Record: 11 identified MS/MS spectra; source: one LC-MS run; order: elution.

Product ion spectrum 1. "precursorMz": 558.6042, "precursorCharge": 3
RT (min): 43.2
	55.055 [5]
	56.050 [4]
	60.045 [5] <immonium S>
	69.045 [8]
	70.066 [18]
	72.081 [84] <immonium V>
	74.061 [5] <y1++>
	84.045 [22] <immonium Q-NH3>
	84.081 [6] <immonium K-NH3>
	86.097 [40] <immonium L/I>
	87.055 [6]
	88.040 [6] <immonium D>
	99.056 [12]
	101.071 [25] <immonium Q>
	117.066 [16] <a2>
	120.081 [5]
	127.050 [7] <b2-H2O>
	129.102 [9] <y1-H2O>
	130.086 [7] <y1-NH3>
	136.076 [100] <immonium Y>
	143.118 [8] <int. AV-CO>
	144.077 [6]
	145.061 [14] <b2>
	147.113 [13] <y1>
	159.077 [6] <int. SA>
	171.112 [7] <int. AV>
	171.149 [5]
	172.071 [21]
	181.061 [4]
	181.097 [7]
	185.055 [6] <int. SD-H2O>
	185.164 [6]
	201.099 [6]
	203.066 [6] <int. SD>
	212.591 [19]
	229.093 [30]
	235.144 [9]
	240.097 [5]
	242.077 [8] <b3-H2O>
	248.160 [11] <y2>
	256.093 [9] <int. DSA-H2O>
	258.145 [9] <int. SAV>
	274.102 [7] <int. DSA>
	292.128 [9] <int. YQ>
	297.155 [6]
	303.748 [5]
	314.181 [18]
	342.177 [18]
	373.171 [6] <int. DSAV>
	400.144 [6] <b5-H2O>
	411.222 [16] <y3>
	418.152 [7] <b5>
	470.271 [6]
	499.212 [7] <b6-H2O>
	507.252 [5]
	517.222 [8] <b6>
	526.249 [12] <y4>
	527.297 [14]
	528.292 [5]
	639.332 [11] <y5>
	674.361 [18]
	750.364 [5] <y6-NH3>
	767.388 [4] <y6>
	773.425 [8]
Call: GSDSAVVYQQLDYTK (prob. 99%)

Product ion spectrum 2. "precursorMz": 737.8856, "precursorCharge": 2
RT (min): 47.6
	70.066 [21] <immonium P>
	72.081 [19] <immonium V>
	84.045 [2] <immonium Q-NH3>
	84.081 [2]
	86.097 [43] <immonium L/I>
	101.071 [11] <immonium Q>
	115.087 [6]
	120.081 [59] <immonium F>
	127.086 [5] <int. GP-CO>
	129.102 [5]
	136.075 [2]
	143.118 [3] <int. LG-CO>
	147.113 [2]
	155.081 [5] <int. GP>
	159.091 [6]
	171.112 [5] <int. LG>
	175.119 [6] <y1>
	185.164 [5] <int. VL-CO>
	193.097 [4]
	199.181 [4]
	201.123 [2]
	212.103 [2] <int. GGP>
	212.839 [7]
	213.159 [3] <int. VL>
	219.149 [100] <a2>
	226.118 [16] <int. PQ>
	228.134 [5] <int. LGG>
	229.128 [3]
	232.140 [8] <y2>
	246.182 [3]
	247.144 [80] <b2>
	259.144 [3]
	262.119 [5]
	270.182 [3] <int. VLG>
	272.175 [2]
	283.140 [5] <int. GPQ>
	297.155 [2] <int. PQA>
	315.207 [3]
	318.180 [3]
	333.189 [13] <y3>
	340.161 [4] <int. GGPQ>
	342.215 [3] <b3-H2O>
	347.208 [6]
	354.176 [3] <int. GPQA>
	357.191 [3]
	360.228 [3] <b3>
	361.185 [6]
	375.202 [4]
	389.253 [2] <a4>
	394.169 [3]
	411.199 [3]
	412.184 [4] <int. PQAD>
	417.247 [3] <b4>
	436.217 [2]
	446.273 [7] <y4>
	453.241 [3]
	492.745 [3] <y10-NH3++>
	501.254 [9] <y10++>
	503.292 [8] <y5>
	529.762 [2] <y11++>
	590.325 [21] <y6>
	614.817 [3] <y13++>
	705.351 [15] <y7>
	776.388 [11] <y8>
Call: FVLGGPQADSGLTGR (prob. 99%)

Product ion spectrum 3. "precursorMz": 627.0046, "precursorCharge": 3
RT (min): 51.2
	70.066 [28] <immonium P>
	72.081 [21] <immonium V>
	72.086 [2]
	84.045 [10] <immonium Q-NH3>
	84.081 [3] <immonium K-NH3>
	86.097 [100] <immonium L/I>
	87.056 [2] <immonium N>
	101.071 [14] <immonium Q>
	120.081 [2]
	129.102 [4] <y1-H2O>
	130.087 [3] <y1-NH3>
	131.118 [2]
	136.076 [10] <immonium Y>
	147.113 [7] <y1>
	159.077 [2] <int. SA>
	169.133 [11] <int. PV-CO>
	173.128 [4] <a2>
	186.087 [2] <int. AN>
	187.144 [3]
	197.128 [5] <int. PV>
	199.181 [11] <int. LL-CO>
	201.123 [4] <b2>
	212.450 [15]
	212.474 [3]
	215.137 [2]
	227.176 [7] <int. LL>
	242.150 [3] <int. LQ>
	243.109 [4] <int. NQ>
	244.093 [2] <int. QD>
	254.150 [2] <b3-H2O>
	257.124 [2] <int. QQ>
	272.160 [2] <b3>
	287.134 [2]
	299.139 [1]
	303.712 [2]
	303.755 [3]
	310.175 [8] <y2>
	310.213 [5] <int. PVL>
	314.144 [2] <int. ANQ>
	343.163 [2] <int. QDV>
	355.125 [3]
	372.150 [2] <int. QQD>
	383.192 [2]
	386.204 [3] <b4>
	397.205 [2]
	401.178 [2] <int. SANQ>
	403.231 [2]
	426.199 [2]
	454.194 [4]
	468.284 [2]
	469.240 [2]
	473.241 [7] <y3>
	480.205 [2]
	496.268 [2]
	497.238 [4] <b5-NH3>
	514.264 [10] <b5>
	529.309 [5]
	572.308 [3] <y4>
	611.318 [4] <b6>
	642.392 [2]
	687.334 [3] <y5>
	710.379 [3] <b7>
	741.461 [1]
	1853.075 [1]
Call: LSANQPVLLQQDVYYK (prob. 99%)

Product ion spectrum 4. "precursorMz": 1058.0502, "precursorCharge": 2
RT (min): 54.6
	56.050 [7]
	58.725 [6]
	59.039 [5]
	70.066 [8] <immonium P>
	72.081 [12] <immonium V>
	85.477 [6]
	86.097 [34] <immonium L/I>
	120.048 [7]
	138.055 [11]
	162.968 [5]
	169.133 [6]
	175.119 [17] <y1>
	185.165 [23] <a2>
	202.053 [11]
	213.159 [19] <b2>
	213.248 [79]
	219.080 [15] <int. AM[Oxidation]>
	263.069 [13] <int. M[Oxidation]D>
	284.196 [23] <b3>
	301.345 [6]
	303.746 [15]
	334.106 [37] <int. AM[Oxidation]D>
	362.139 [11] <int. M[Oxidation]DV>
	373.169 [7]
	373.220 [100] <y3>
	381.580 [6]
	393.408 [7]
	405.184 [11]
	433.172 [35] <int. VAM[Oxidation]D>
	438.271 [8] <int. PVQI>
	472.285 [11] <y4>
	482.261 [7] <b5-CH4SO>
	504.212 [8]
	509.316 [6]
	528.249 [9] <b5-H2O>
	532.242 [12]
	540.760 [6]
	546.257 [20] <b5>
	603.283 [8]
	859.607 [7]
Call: IVAM[Oxidation]DVAPVQIDNNFVPTR (prob. 90%)

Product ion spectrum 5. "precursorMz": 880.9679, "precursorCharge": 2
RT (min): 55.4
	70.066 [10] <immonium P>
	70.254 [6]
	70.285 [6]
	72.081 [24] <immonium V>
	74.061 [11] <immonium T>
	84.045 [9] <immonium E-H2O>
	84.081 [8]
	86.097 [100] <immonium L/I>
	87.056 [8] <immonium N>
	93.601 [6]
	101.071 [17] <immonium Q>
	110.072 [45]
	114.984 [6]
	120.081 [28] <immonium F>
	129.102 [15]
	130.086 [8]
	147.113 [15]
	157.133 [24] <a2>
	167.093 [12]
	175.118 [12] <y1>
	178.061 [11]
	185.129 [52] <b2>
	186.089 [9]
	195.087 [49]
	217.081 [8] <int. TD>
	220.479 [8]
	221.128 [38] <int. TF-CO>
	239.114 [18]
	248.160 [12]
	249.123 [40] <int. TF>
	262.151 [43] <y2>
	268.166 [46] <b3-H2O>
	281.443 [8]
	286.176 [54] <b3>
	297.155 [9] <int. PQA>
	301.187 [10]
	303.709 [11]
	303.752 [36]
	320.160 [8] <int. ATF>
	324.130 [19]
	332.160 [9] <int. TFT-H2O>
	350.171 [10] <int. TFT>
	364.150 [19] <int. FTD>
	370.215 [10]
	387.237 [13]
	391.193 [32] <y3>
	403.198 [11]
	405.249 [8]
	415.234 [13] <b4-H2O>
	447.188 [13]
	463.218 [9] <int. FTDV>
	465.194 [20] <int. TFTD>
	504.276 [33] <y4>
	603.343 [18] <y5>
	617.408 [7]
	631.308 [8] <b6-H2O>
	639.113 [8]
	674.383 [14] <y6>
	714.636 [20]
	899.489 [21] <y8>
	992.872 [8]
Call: LATFTDVNPQAVIESR (prob. 90%)

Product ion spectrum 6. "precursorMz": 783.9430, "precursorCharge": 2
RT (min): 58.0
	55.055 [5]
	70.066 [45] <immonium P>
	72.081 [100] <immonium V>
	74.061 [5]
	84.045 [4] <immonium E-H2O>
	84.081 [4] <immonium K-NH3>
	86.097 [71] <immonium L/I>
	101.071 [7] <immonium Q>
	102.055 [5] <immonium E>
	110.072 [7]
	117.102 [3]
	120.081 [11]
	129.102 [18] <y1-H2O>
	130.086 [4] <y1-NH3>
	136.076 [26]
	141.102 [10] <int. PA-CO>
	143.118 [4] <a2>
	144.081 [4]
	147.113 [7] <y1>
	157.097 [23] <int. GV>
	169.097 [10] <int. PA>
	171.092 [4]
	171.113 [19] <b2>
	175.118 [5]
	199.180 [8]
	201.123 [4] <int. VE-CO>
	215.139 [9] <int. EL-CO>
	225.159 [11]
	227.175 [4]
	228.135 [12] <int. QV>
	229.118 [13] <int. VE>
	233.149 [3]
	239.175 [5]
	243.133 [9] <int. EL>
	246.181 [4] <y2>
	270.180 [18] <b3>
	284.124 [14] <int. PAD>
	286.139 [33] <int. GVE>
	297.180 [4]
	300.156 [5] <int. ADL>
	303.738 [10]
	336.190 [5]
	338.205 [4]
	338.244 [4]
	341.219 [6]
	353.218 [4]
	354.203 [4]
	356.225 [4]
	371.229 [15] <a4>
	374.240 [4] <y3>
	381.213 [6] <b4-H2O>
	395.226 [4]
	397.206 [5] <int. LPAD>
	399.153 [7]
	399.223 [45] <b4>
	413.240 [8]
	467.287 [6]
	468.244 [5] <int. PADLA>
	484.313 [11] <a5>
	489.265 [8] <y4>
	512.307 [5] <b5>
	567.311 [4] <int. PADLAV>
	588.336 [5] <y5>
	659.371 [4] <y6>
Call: IGVELPADLAVDQVK (prob. 99%)

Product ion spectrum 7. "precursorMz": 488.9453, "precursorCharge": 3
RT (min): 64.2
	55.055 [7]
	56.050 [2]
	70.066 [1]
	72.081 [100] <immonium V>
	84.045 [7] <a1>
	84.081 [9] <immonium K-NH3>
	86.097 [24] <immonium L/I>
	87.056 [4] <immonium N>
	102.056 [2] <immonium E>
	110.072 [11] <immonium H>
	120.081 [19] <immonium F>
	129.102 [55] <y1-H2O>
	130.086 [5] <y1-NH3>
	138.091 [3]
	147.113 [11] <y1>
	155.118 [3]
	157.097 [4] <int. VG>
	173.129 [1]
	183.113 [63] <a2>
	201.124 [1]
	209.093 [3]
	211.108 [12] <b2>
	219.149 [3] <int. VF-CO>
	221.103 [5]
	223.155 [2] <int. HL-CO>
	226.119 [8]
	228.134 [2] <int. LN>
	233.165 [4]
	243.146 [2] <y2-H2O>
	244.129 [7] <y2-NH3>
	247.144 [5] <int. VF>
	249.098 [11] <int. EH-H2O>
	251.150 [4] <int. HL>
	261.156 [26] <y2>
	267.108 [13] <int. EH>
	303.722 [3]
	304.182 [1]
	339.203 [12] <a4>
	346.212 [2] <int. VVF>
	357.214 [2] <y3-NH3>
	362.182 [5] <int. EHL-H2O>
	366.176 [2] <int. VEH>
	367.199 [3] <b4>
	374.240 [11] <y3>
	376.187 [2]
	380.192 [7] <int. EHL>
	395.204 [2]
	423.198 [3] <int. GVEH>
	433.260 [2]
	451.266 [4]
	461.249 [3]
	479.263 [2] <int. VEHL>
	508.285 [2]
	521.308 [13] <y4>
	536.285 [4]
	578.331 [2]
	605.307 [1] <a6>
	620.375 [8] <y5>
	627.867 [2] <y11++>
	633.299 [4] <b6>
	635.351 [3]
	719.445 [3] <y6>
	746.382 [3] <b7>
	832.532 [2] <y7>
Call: [Gln->pyro-Glu]-QVGVEHLVVFLNK (prob. 99%)

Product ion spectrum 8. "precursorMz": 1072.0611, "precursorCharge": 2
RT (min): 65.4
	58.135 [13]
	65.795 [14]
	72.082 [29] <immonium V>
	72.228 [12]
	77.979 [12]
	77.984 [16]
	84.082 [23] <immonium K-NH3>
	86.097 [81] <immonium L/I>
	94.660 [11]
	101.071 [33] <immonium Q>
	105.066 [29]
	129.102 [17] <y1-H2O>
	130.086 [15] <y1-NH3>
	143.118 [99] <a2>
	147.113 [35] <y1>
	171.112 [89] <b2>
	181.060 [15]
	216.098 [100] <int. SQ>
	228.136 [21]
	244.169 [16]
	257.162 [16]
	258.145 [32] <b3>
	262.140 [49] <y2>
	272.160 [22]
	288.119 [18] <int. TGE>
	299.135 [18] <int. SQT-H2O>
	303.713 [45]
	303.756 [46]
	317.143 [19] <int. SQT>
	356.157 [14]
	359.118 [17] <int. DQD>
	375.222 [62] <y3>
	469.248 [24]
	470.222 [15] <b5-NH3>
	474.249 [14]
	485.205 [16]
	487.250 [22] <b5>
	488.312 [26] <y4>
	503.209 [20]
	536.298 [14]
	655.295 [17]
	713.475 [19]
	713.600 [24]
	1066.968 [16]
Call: GISQTGEILDLAVDQDIIDK (prob. 90%)

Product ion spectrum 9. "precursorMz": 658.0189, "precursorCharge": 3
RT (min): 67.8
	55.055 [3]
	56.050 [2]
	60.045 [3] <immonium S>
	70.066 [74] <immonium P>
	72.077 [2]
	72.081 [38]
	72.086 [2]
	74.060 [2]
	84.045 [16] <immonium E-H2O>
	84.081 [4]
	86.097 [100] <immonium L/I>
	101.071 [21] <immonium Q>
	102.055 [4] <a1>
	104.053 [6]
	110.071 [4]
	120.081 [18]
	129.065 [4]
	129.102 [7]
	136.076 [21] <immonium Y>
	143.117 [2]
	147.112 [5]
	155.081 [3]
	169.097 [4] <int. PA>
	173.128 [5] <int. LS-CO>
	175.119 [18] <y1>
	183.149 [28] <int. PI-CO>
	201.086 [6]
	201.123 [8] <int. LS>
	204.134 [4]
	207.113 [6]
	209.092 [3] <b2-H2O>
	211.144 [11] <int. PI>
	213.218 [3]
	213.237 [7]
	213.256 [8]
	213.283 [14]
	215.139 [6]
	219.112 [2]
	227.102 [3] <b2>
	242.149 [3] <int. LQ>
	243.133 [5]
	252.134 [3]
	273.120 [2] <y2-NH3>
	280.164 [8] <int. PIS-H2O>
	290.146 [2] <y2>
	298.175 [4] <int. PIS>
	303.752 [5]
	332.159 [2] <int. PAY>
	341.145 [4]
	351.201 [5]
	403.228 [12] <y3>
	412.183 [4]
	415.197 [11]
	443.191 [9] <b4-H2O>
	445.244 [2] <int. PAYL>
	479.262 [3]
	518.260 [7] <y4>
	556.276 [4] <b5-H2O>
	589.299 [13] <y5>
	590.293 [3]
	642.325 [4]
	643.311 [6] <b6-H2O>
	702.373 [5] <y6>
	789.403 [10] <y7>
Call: EPAYLSLQAPISLADLDR (prob. 90%)

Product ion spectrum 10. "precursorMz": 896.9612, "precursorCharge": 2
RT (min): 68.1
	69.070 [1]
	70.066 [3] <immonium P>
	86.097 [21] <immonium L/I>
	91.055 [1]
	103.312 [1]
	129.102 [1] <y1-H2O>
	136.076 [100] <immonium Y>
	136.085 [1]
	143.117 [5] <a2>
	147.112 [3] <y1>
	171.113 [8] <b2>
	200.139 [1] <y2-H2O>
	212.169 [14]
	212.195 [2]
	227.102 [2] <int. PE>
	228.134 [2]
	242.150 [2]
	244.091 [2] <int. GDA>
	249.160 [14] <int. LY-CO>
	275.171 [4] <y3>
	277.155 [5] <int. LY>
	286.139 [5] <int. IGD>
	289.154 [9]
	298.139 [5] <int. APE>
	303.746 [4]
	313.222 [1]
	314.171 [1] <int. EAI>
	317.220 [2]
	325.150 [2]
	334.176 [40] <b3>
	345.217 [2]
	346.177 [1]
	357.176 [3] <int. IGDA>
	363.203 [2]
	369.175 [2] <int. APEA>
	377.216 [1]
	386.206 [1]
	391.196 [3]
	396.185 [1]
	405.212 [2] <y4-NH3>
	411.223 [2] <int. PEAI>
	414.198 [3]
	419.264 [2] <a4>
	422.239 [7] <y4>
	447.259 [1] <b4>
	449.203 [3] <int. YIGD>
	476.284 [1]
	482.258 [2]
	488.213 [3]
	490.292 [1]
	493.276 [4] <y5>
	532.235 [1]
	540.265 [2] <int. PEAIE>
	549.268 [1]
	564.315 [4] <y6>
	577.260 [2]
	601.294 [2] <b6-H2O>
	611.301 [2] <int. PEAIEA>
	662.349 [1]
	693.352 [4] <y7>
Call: GLYIGDAPEAIEAAFGAK (prob. 99%)

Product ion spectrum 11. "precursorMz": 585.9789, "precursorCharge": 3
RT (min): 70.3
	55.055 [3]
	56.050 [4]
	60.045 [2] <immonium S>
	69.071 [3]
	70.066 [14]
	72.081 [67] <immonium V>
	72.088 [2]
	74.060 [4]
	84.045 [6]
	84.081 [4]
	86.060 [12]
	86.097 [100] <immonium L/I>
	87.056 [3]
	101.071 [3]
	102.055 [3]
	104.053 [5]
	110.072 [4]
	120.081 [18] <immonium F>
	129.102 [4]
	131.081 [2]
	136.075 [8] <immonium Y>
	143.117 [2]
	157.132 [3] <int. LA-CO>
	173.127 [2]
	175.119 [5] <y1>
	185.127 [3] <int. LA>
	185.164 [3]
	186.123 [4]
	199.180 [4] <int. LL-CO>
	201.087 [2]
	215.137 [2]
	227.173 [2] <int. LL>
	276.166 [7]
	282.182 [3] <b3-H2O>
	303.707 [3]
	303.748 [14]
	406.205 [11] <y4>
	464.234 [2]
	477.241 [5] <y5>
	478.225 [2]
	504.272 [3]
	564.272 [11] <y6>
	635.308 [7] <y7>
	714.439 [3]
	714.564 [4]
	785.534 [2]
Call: VSLLADYFVIASAGSSR (prob. 90%)

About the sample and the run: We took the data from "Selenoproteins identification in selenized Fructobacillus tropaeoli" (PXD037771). The sample was obtained from Fructobacillus tropaeoli. Digestion of the proteins employed trypsin. Fragment spectra were generated by HCD and measured on Q Exactive HF.